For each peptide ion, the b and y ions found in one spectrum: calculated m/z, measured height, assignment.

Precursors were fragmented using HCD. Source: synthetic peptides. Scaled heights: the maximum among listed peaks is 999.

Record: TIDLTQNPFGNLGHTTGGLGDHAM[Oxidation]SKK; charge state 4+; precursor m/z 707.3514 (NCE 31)
147.113 113 <y(1)>
215.139 597 <b(2)>
275.208 14 <y(2)>
330.166 866 <b(3)>
359.189 75 <y(6)++>
362.240 45 <y(3)>
440.219 77 <y(13)+++>
443.250 98 <b(4)>
445.213 20 <y(8)++>
509.275 26 <y(4)>
530.266 16 <y(10)++>
542.607 18 <y(16)+++>
544.298 69 <b(5)>
558.777 20 <y(11)++>
580.312 53 <y(5)>
599.628 72 <y(18)+++>
609.301 50 <y(12)++>
648.651 64 <y(19)+++>
659.825 66 <y(13)++>
672.356 26 <b(6)>
681.002 588 <y(20)+++>
717.371 196 <y(6)>
719.016 180 <y(21)+++>
728.354 111 <y(14)++>
756.865 179 <y(15)++>
761.703 24 <y(22)+++>
786.399 54 <b(7)>
795.385 112 <y(23)+++>
813.407 110 <y(16)++>
870.428 89 <y(17)++>
871.422 94 <y(25)+++>
889.420 71 <y(8)>
898.939 295 <y(18)++>
972.473 141 <y(19)++>
1021.000 999 <y(20)++>
1078.021 307 <y(21)++>
1116.547 57 <y(11)>
1142.050 53 <y(22)++>
1192.574 27 <y(23)++>
1217.594 72 <y(12)>
1318.642 43 <y(13)>

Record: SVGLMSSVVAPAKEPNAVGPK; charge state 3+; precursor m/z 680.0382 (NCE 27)
147.113 10 <y(1)>
187.108 290 <b(2)>
244.129 260 <b(3)>
244.166 24 <y(2)>
301.187 57 <y(3)>
357.213 93 <b(4)>
400.255 12 <y(4)>
488.254 23 <b(5)>
554.311 106 <y(11)++>
575.286 37 <b(6)>
589.830 82 <y(12)++>
614.342 6 <b(13)++>
639.364 75 <y(13)++>
682.388 58 <y(7)>
688.898 44 <y(14)++>
727.390 22 <b(15)++>
732.414 125 <y(15)++>
775.930 386 <y(16)++>
811.431 91 <y(8)>
841.451 559 <y(17)++>
869.464 7 <b(18)++>
897.993 82 <y(18)++>
926.503 999 <y(19)++>
939.526 15 <y(9)>
1010.563 13 <y(10)>
1107.616 200 <y(11)>
1178.653 70 <y(12)>
1277.721 36 <y(13)>

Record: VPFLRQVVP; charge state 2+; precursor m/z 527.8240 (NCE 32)
116.071 999 <y(1)>
215.139 132 <y(2)>
371.224 763 <b(6)++>
420.758 330 <b(7)++>
741.441 484 <b(6)>
840.509 706 <b(7)>
858.520 232 <y(7)>
939.577 518 <b(8)>

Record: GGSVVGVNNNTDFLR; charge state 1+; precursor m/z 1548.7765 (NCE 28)
175.119 95 <y(1)>
288.203 36 <y(2)>
435.271 999 <y(3)>
550.298 44 <y(4)>
651.346 32 <y(5)>
765.389 47 <y(6)>
879.432 45 <y(7)>
1114.512 17 <b(12)>
1149.565 26 <y(10)>
1261.581 26 <b(13)>
1374.665 36 <b(14)>
1434.734 37 <y(13)>

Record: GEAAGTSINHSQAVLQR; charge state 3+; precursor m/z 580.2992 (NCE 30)
175.119 128 <y(1)>
187.071 714 <b(2)>
258.108 605 <b(3)>
303.178 69 <y(2)>
329.146 105 <b(4)>
416.262 109 <y(3)>
526.783 179 <y(9)++>
583.325 101 <y(10)++>
586.367 88 <y(5)>
626.841 260 <y(11)++>
677.365 244 <y(12)++>
705.876 999 <y(13)++>
714.426 92 <y(6)>
741.395 668 <y(14)++>
776.913 618 <y(15)++>
801.458 151 <y(7)>
938.517 142 <y(8)>
1052.560 115 <y(9)>

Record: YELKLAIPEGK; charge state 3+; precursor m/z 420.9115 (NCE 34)
147.113 96 <y(1)>
204.134 518 <y(2)>
215.618 248 <y(4)++>
293.113 255 <b(2)>
333.177 212 <y(3)>
359.710 13 <b(6)++>
406.197 69 <b(3)>
428.269 41 <y(8)++>
430.230 999 <y(4)>
534.292 33 <b(4)>
543.314 64 <y(5)>
614.351 68 <y(6)>
647.376 83 <b(5)>
718.413 219 <b(6)>
727.435 134 <y(7)>
831.497 9 <b(7)>
855.530 17 <y(8)>

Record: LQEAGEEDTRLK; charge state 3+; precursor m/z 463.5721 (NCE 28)
147.113 230 <y(1)>
242.150 258 <b(2)>
259.176 47 <y(4)++>
260.197 49 <y(2)>
371.193 77 <b(3)>
442.230 70 <b(4)>
445.733 102 <y(7)++>
474.243 187 <y(8)++>
509.762 347 <y(9)++>
517.346 127 <y(4)>
574.283 999 <y(10)++>
632.373 95 <y(5)>
638.312 359 <y(11)++>
761.415 110 <y(6)>
947.479 83 <y(8)>

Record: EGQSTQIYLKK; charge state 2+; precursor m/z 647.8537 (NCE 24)
147.113 513 <y(1)>
187.071 61 <b(2)>
275.208 536 <y(2)>
315.130 324 <b(3)>
388.292 343 <y(3)>
402.162 138 <b(4)>
447.276 17 <y(7)++>
490.792 141 <y(8)++>
503.210 27 <b(5)>
551.355 601 <y(4)>
554.822 428 <y(9)++>
583.332 844 <y(10)++>
631.268 67 <b(6)>
664.439 312 <y(5)>
744.352 146 <b(7)>
792.498 348 <y(6)>
893.545 457 <y(7)>
907.416 115 <b(8)>
980.578 999 <y(8)>
1020.500 150 <b(9)>
1108.636 61 <y(9)>
1148.595 94 <b(10)>
1165.658 21 <y(10)>

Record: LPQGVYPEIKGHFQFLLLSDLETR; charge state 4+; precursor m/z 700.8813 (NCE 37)
175.119 144 <y(1)>
211.144 128 <b(2)>
276.167 335 <y(2)>
339.203 70 <b(3)>
396.224 66 <b(4)>
405.209 129 <y(3)>
495.293 218 <b(5)>
518.293 483 <y(4)>
532.284 165 <b(14)+++>
581.307 79 <b(15)+++>
633.320 269 <y(5)>
658.356 148 <b(6)>
660.359 82 <b(12)++>
720.352 999 <y(6)>
733.893 81 <b(13)++>
797.922 84 <b(14)++>
833.436 643 <y(7)>
871.457 75 <b(15)++>
884.451 83 <b(8)>
927.999 57 <b(16)++>
946.520 374 <y(8)>
1059.604 86 <y(9)>
1072.081 36 <y(18)++>
1198.654 55 <b(21)++>
1206.673 37 <y(10)>
1334.731 18 <y(11)>

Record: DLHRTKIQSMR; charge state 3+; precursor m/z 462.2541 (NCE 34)
175.119 634 <y(1)>
229.118 71 <b(2)>
261.129 23 <y(4)++>
306.159 39 <y(2)>
317.671 51 <y(5)++>
366.177 52 <b(3)>
376.214 275 <b(6)++>
393.191 244 <y(3)>
432.242 50 <y(7)++>
432.756 212 <b(7)++>
496.785 35 <b(8)++>
510.293 337 <y(8)++>
521.250 512 <y(4)>
578.822 999 <y(9)++>
634.334 244 <y(5)>
751.421 117 <b(6)>

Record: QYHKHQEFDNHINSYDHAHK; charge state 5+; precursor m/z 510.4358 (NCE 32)
147.113 454 <y(1)>
246.638 527 <y(4)++>
284.172 571 <y(2)>
292.129 68 <b(2)>
347.675 266 <b(5)++>
355.209 556 <y(3)>
407.863 211 <y(10)+++>
429.188 480 <b(3)>
429.199 480 <y(7)++>
445.878 473 <y(11)+++>
484.220 91 <y(12)+++>
486.220 999 <y(8)++>
492.268 406 <y(4)>
533.243 244 <y(13)+++>
542.762 456 <y(9)++>
564.594 206 <b(13)+++>
576.257 120 <y(14)+++>
607.273 608 <b(9)++>
607.295 608 <y(5)>
611.292 134 <y(10)++>
664.294 104 <b(10)++>
664.630 187 <y(16)+++>
725.827 176 <y(12)++>
770.358 287 <y(6)>
799.361 121 <y(13)++>
857.390 261 <y(7)>
971.433 286 <y(8)>
971.435 286 <b(15)++>

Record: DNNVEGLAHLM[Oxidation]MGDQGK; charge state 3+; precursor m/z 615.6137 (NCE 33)
147.113 912 <y(1)>
204.134 500 <y(2)>
230.077 999 <b(2)>
332.193 366 <y(3)>
344.120 473 <b(3)>
504.241 415 <y(5)>
516.734 428 <y(9)++>
552.252 380 <y(10)++>
637.305 555 <y(12)++>
701.826 568 <y(13)++>
751.361 153 <y(14)++>
782.317 173 <y(7)>
895.401 492 <y(8)>
1032.460 165 <y(9)>

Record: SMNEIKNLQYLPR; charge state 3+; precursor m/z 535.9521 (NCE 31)
175.119 95 <y(1)>
219.080 308 <b(2)>
272.172 468 <y(2)>
333.123 53 <b(3)>
385.256 273 <y(3)>
395.235 22 <y(6)++>
462.165 80 <b(4)>
516.303 342 <y(8)++>
548.319 999 <y(4)>
572.846 292 <y(9)++>
637.367 115 <y(10)++>
676.378 509 <y(5)>
694.388 872 <y(11)++>
789.462 281 <y(6)>
817.387 141 <b(7)>
903.505 780 <y(7)>
930.471 53 <b(8)>
1031.600 404 <y(8)>
1144.684 77 <y(9)>

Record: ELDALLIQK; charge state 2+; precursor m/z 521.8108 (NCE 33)
147.113 276 <y(1)>
243.134 159 <b(2)>
275.171 546 <y(2)>
307.715 35 <y(5)++>
343.234 10 <y(6)++>
358.161 55 <b(3)>
388.255 627 <y(3)>
429.198 50 <b(4)>
457.289 10 <y(8)++>
501.340 999 <y(4)>
542.282 36 <b(5)>
614.424 723 <y(5)>
655.366 28 <b(6)>
685.461 444 <y(6)>
800.488 981 <y(7)>
913.572 45 <y(8)>